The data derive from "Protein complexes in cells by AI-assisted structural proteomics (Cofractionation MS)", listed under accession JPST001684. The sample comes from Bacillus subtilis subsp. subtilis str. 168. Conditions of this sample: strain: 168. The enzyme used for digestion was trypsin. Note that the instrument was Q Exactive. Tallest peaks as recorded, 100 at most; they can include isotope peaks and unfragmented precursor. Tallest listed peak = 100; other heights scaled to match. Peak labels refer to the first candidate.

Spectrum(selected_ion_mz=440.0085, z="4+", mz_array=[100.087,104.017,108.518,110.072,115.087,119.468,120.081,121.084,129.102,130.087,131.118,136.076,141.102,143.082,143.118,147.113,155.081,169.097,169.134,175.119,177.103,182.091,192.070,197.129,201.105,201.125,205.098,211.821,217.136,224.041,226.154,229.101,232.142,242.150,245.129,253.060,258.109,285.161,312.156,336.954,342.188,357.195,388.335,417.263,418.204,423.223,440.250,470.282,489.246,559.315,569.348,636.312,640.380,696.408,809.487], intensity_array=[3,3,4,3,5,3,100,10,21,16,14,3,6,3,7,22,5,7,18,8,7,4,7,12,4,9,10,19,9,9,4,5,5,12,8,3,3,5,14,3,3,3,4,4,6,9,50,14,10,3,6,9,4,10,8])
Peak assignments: 147.11 -> y1 | 559.32 -> y10^2 | 226.15 -> b2 | 357.20 -> b3 | 470.28 -> b4 | 569.35 -> b5 | 640.38 -> b6 | 129.10 -> y1-18 | 130.09 -> y1-17 | 136.08 -> imm(Y)
Call: KPMLVAADIYRPAAIK
Confidence: probable
Competing matches: none found
Elemental formula: C81H137N21O20S | Theoretical neutral mass: 1756.0069 Da | Mass error: -1.2 ppm | Intensity explained: 17% | Bond coverage: 6 of 15 | From protein: Signal recognition particle protein (ffh, P37105) | Location: 132-147 | Species: Bacillus subtilis | Stretches of unproven order: K1-P2, A7-I15